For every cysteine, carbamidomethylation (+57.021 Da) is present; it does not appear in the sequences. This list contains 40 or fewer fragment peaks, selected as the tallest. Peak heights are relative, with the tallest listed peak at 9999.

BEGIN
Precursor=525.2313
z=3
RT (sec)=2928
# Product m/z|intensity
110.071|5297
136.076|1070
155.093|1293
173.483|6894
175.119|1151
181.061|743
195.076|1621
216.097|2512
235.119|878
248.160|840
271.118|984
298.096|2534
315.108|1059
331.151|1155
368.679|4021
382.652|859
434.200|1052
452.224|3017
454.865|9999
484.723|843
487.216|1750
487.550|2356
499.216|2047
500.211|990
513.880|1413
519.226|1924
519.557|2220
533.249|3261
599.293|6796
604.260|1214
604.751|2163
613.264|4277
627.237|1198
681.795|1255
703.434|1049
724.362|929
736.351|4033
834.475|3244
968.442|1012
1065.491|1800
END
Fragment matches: {"y10^3+": 454.865, "y4": 599.293, "H immonium": 110.071, "y9^2+": 613.264, "y5": 736.351, "y5^2+": 368.679, "y8^2+": 533.249, "y3": 452.224, "internal-HC": 298.096, "y11^3+ iso1": 487.550, "p-NH3^3+": 519.557, "y9-NH3^2+": 604.751, "p-H2O^3+": 519.226, "y8": 1065.491, "y11^3+": 487.216, "b2-NH3": 195.076, "y10^2+": 681.795, "y9-H2O^2+": 604.260, "b3-H2O": 331.151, "y1": 175.119, "Y immonium": 136.076, "y6^2+": 434.200, "y7": 968.442, "internal-PH": 235.119, "y7^2+": 484.723}
Putative peptide: NPHCPTMHFNYR (almost certain)
Modified residues: only the fixed ones
From protein: coproporphyrinogen oxidase (Cpx1, Q9S7V1)
Species: Chlamydomonas reinhardtii

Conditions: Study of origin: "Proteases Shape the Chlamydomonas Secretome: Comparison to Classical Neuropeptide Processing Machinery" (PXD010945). Species: Chlamydomonas reinhardtii. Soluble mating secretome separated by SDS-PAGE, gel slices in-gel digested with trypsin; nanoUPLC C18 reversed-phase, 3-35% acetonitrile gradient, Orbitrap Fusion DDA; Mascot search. Sample details: material: soluble secretome of mating gametes; extract: SDS-PAGE gel slice, tryptic digest. The protein sample was treated with trypsin for digestion. Note that the data were acquired on Orbitrap Fusion with HCD fragmentation.